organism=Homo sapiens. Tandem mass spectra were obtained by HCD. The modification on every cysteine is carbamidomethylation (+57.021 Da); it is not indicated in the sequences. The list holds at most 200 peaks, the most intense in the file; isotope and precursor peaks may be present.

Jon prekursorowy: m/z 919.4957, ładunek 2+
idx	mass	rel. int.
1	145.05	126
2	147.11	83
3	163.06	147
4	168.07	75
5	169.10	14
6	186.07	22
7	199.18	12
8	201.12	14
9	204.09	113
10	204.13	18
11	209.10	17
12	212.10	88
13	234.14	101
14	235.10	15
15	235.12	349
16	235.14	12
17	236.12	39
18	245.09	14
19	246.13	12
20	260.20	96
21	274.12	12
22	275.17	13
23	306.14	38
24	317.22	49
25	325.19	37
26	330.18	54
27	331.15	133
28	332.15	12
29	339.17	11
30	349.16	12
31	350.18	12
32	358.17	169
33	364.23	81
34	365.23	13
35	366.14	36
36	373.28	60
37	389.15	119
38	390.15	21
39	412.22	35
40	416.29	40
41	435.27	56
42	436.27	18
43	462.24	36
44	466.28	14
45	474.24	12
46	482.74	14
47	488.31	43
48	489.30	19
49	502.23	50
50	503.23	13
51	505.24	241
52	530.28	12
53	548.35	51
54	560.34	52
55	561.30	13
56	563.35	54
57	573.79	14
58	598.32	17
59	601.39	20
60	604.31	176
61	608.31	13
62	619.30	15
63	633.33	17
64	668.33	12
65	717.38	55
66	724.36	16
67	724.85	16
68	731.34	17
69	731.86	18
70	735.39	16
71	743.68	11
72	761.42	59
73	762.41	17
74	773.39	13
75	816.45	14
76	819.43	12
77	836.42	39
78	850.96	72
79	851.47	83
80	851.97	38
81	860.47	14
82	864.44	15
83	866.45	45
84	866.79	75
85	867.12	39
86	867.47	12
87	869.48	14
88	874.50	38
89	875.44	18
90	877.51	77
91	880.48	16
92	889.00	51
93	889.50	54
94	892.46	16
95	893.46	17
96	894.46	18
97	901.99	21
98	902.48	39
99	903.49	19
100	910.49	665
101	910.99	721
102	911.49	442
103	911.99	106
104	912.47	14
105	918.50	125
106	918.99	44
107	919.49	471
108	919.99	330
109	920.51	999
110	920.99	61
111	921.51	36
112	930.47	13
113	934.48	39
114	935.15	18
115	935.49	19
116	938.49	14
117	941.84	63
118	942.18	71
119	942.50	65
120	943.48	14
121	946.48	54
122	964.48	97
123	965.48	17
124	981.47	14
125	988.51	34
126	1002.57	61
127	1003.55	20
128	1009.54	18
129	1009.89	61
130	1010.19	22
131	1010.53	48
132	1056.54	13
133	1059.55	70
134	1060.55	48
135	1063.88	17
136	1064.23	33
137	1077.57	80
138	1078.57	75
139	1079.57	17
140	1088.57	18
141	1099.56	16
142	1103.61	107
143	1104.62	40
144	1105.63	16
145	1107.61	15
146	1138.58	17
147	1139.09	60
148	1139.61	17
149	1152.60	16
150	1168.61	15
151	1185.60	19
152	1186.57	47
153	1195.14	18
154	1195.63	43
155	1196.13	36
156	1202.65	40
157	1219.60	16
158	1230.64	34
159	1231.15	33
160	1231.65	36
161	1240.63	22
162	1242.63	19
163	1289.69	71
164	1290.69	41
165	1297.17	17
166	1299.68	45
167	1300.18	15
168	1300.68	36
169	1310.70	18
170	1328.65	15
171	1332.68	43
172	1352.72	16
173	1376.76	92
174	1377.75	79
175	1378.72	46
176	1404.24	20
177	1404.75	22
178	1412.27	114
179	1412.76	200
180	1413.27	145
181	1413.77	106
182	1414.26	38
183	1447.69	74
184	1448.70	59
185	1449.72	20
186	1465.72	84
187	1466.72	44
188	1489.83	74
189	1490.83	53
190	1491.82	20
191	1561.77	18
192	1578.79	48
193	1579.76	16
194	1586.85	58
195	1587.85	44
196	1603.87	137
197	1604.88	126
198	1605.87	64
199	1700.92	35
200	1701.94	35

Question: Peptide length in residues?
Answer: Its length is 17 residues.

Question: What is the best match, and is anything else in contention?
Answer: {"HPNISSVTGAICLDILK": "99%"}

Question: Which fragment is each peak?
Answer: y1 147.11, IS internal 201.12, PN internal 212.10, b2 235.12, b2 isotope 236.12, IC-CO internal 246.13, y2 260.20, IC internal 274.12, PNI internal 325.19, b3-H2O 331.15, b3-H2O isotope 332.15, b3 349.16, y3 373.28, CLD internal 389.15, CLD internal isotope 390.15, PNIS internal 412.22, b4 462.24, b10++ 482.74, y4 488.31, ICLD internal 502.23, ICLD internal isotope 503.23, b11-H2O++ 530.28, PNISSV internal 598.32, y5 601.39, b12++ 619.30, b14-H2O++ 724.36, b14-NH3++ 724.85, b7 735.39, y6 761.42, b8 836.42, y16++ 850.96, y16++ isotope 851.47, y16++ 2nd isotope 851.97, y7 874.50, b9-H2O 875.44, b9 893.46, b9 isotope 894.46, parent-H2O++ 910.49, parent-H2O++ isotope 910.99, parent-H2O++ 2nd isotope 911.49, parent-H2O++ 3rd isotope 911.99, parent++ 919.49, parent++ isotope 919.99, b10-H2O 946.48, b10 964.48, b10 isotope 965.48, y9 1002.57, b11-H2O 1059.55, b11-H2O isotope 1060.55, b11 1077.57, b11 isotope 1078.57, b11 2nd isotope 1079.57, y10 1103.61, y10 isotope 1104.62, b12-H2O 1219.60, y12 1289.69, y12 isotope 1290.69, b13-H2O 1332.68, y13 1376.76, y13 isotope 1377.75, b14-H2O 1447.69, b14-H2O isotope 1448.70, b14-H2O 2nd isotope 1449.72, b14 1465.72, b14 isotope 1466.72, y14 1489.83, y14 isotope 1490.83, y14 2nd isotope 1491.82, b15-NH3 1561.77, b15 1578.79, y15-NH3 1586.85, y15-NH3 isotope 1587.85, y15 1603.87, y15 isotope 1604.88, y16 1700.92

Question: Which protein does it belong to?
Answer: Ubiquitin-conjugating enzyme E2 K (UBE2K, P61086), residues 81 to 97.

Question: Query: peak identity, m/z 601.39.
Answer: For m/z 601.39, the assignment is y5: the last 5 residues (LDILK), charge 1+.

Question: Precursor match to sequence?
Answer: The calculated m/z comes out at 919.4957, for an error of 0.0 ppm.